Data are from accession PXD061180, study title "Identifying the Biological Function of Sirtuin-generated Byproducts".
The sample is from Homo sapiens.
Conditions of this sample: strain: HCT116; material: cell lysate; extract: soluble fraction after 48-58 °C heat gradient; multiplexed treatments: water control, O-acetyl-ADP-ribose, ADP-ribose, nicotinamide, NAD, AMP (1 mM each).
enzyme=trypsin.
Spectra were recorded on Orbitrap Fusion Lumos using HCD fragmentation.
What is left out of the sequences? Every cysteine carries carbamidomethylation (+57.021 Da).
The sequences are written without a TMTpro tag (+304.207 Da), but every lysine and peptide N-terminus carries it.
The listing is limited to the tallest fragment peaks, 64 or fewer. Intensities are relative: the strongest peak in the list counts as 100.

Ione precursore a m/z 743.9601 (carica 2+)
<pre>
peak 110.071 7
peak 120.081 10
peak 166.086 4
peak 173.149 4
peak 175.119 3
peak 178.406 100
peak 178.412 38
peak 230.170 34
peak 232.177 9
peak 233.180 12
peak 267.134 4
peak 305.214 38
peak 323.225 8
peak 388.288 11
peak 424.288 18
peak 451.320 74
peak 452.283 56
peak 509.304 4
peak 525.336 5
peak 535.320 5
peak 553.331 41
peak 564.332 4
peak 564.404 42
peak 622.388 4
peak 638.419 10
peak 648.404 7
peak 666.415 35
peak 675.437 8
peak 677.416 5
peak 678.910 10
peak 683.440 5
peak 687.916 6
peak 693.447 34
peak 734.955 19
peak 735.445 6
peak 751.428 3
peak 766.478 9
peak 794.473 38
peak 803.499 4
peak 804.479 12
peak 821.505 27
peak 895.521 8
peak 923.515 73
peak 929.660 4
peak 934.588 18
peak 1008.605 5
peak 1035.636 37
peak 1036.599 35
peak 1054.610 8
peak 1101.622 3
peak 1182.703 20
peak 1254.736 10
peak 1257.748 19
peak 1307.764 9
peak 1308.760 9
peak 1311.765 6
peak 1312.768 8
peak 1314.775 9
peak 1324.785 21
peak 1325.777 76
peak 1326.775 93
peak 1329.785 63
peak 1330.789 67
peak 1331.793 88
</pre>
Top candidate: FTLQELK
Match confidence: 0.99
Not ruled out: none close
Chemical formula: C57[13C]14H117N11[15N]4O18
Calculated mass: 1485.9052 Da
Explained intensity: 46%
Backbone bonds with an ion: 6 of 6
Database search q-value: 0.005
Source protein: Ran GTPase-activating protein 1 (RANGAP1, P46060)
Position in protein: 142-148
Organism: Homo sapiens
Observed mass: 1485.906 Da
Residues whose order the peaks leave open: none
Labelled peaks: 120.081: immonium F, 305.214: cleaved tag, 424.288: a1, 451.320: y1, 452.283: b1, 525.336: a2, 535.320: b2-H2O, 553.331: b2, 564.404: y2, 638.419: a3, 648.404: b3-H2O, 666.415: b3, 675.437: y3-H2O, 693.447: y3, 734.955: parent-H2O 2+, 735.445: parent-NH3 2+, 766.478: a4, 794.473: b4, 803.499: y4-H2O, 804.479: y4-NH3, 821.505: y4, 895.521: a5, 923.515: b5, 934.588: y5, 1008.605: a6, 1035.636: y6, 1036.599: b6